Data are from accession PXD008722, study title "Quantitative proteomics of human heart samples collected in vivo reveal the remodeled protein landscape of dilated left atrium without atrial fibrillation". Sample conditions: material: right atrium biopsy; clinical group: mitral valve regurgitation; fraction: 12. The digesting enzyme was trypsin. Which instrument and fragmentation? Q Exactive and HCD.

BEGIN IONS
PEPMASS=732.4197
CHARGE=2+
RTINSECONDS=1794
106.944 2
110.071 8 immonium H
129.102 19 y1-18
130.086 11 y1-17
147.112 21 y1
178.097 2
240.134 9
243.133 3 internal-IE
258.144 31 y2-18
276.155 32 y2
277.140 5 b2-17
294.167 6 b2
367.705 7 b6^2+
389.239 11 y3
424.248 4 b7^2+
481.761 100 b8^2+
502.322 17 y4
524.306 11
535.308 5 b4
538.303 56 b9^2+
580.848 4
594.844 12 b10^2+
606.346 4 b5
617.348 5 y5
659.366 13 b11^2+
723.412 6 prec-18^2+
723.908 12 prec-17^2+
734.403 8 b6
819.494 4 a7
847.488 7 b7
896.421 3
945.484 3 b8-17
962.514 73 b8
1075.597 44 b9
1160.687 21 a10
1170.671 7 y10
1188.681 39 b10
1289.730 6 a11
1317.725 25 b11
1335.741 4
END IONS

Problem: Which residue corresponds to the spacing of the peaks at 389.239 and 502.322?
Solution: The interval measures 113.083 and matches leucine or isoleucine (L/I), residue mass 113.084.

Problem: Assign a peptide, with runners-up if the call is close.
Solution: HRLQAQLDLIEK - 0.99

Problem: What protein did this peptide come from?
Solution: Fructosamine-3-kinase (FN3K, Q9H479), residues 171 to 182.

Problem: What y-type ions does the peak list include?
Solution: y1, y2, y3, y4, y5 and y10.

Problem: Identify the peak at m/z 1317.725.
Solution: m/z 1317.725 is b11: the first 11 residues (HRLQAQLDLIE), charge 1+.